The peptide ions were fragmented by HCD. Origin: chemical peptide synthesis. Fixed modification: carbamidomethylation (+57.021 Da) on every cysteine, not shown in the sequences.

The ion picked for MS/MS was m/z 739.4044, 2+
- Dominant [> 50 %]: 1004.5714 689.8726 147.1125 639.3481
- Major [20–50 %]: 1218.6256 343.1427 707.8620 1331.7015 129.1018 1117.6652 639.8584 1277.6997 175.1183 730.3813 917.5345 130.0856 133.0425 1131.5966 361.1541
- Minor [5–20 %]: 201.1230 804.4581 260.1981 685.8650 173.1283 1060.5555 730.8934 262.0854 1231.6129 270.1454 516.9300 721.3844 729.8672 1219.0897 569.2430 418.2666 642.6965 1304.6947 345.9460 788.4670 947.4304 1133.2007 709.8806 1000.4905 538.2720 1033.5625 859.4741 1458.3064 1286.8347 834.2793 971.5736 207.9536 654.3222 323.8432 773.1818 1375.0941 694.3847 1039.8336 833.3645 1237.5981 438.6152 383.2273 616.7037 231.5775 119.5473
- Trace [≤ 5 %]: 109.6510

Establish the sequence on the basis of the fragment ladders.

Precursor m/z 739.4044 at 2+ works out to 1476.794 Da neutral mass.

y ions, from the C-terminus, starting at water plus a proton (19.018):
y1 147.1125: +128.0947 = K
y2 260.1981: +113.0856 = L/I
y4 418.2666: +158.0685 = possibly A + S, or G + T
y? 804.4581: +386.1915 = an unread stretch
y? 917.5345: +113.0764 = L/I
y? 1004.5714: +87.0369 = S
y? 1117.6652: +113.0938 = L/I
y? 1277.6997: +160.0345 = C(+57.02)
Last y ion to whole peptide (MH+): 200.10 = possibly L/I + S, or T + V

b series read N-terminus first; origin at a proton (1.007):
b2 201.1230: +200.1157 = possibly L/I + S, or T + V
b3 361.1541: +160.0311 = C(+57.02)
b? 1060.5555: +699.4014 = an unread stretch
b? 1131.5966: +71.0411 = A
b? 1218.6256: +87.0290 = S
b? 1331.7015: +113.0759 = L/I
From the last b ion up to MH+ less water: 128.09 = K

What the steps support is [gap 200.1157]CLSL[gap 386.1915]ASLK; they leave the rest open. L stands for leucine or isoleucine, which have the same mass.

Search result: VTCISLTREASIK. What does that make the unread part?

200.1157: VT, 200.116 by calculation
386.1915: TRE, 386.191 by calculation
Its calculated mass is 1476.797 Da, and the precursor gives 1476.794.

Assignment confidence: 99%
Fragment ions:
m/z 129.1018: y1-H2O
m/z 130.0856: y1-NH3
m/z 133.0425: imm(C(cam))
m/z 147.1125: y1
m/z 173.1283: a2
m/z 201.1230: b2
m/z 260.1981: y2
m/z 262.0854: TC internal
m/z 343.1427: b3-H2O
m/z 361.1541: b3
m/z 418.2666: y4
m/z 639.3481: y11 2+
m/z 689.8726: y12 2+
m/z 730.8934: precursor-NH3 2+
m/z 804.4581: y7
m/z 917.5345: y8
m/z 1004.5714: y9
m/z 1060.5555: b9
m/z 1117.6652: y10
m/z 1131.5966: b10
m/z 1218.6256: b11
m/z 1277.6997: y11
m/z 1331.7015: b12